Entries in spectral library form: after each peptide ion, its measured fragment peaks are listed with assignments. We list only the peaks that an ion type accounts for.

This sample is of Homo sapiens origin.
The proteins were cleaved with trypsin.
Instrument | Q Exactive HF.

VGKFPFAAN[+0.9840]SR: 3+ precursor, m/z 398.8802
120.081	37	imm(F)
129.102	49	a(2)
158.092	7	y(1)-NH3
175.119	18	y(1)
186.124	13	internal GK
245.127	11	y(2)-NH3
262.151	100	y(2)
285.193	3	b(3)
316.163	3	internal PFA
333.191	10	internal GKF
377.178	25	y(3)
414.247	4	b(4)-H2O
432.259	11	b(4)
448.215	22	y(4)
519.253	13	y(5)
529.310	3	b(5)
666.320	4	y(6)
763.373	15	y(7)
910.442	3	y(8)
ID confidence: 99%